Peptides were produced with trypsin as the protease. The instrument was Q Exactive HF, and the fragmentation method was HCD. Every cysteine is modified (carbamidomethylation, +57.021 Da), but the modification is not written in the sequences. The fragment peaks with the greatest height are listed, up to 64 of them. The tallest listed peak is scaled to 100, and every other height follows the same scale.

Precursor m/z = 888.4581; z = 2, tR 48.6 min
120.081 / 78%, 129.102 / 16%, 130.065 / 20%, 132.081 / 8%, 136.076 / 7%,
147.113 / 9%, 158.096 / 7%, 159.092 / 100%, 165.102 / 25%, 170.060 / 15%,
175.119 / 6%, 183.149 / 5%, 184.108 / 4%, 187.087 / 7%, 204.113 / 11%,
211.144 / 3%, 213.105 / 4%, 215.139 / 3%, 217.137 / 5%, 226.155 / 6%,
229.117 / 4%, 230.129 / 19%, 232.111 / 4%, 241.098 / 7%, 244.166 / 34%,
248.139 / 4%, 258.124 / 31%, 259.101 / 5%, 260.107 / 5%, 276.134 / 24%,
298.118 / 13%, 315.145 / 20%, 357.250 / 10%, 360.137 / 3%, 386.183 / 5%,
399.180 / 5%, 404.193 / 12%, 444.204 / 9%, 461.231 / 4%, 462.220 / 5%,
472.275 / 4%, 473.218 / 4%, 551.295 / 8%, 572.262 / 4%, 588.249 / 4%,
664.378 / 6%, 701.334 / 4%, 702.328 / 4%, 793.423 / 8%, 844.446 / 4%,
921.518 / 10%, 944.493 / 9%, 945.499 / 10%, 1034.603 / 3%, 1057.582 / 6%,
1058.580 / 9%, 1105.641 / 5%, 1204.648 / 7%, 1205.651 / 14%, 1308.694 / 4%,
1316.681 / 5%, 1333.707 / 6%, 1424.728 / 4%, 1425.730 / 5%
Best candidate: WAWQFLTEELDLPK
Probability correct: 99%
Not ruled out: n/a
Mass error: +4.9 ppm
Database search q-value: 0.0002
Neutral mass: 1774.902 Da
Peak assignments: 147.113 -> y1, 244.166 -> y2, 357.250 -> y3, 472.275 -> y4, 944.493 -> y8, 1057.582 -> y9, 1204.648 -> y10, 258.124 -> b2, 444.204 -> b3, 572.262 -> b4, 129.102 -> y1-H2O, 226.155 -> y2-H2O, 230.129 -> a2, 183.149 -> int. LP-CO, 211.144 -> int. LP, 215.139 -> int. LT, 229.117 -> int. LD, 248.139 -> int. QF-CO, 276.134 -> int. QF, 315.145 -> int. WQ, 360.137 -> int. TEE, 386.183 -> int. AWQ, 120.081 -> Imm-F, 159.092 -> Imm-W, 945.499 -> y8+i